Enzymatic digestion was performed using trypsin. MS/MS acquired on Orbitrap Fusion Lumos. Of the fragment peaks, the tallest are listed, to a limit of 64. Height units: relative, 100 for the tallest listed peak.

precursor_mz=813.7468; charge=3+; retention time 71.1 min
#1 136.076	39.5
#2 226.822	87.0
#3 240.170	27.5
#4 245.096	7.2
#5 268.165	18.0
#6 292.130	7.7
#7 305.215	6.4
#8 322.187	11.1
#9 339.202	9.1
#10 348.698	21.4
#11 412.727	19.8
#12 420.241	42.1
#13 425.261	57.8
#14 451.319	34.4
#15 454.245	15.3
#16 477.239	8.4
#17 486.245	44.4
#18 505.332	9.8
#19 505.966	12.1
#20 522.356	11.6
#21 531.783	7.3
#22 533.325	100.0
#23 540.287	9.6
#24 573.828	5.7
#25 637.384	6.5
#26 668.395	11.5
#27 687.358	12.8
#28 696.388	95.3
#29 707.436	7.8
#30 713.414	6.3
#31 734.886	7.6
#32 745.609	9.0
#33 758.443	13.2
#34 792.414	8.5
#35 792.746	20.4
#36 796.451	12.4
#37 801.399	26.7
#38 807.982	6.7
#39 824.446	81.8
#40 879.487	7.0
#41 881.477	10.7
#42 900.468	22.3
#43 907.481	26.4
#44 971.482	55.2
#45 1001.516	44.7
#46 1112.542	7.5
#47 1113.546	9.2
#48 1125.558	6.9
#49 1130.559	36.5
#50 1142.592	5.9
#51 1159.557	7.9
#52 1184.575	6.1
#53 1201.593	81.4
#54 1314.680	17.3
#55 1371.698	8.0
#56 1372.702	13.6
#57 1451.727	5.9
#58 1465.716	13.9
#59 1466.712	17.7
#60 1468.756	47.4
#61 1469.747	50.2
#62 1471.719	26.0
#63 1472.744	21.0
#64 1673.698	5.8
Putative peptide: [TMTpro]-DIYQM[Oxidation]PGIAETVNFDHIR, probability 99%
Chemical formula: C102[13C]7H168N26[15N]2O33S
Theoretical neutral mass: 2438.2225 Da
Explained intensity: 68%
Observed mass: 2438.219 Da
Annotated peaks: {"b2": 533.325, "b3": 696.388, "b4": 824.446, "y10": 1201.593, "y3": 425.261, "b5": 971.482, "y13+i": 1469.747, "y13": 1468.756, "y8": 1001.516, "b1": 420.241, "Imm-Y": 136.076, "y9": 1130.559, "y6": 801.399, "b5-CH4SO": 907.481, "y7": 900.468, "p-CH4SO^3+i": 792.746, "int. PGI": 268.165, "y11": 1314.680, "y5": 687.358, "a4": 796.451, "a3": 668.395, "a2": 505.332, "y4": 540.287, "y9-H2O+i": 1113.546, "int. PGIA": 339.202, "p-CH4SO^3": 792.414, "y12": 1371.698, "int. YQ": 292.130, "y13^2": 734.886, "y9-H2O": 1112.542, "int. M[Oxidation]P": 245.096, "b7": 1125.558, "tag ion": 305.215, "y10-NH3": 1184.575, "y13-NH3": 1451.727}